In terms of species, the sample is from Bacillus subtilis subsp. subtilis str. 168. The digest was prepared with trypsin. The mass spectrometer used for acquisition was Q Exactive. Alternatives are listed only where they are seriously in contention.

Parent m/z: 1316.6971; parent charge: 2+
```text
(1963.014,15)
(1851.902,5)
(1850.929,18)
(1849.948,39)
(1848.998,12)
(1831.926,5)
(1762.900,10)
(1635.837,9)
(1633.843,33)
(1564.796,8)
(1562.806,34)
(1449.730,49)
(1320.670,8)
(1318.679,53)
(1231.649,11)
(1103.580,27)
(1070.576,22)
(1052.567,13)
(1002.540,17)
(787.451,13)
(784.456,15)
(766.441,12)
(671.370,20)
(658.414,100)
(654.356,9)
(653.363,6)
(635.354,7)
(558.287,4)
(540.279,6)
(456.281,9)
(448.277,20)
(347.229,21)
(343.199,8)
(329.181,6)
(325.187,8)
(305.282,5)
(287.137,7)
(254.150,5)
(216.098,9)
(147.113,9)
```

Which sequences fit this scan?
{"LGLTASQISQALMSQTSQEPLTTVK": "99%"}

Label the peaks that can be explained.
147.113 (y1); 216.098 (int SQ); 287.137 (int ASQ); 329.181 (int SQI); 343.199 (int GLTA); 347.229 (y3); 448.277 (y4); 456.281 (b5); 653.363 (b7-H2O); 658.414 (y6); 671.370 (b7); 766.441 (b8-H2O); 784.456 (b8); 787.451 (y7); 1002.540 (y9); 1052.567 (b11-H2O); 1070.576 (b11); 1103.580 (y10); 1231.649 (y11); 1318.679 (y12); 1449.730 (y13); 1562.806 (y14); 1633.843 (y15); 1831.926 (y17-NH3)

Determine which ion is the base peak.
The peak at m/z 658.414 is y6: the last 6 residues (PLTTVK), charge 1+.

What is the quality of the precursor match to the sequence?
Calculation gives m/z 1316.6967, hence an error of +0.3 ppm.

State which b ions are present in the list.
b5, b7, b8 and b11.

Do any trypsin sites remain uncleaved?
No, none.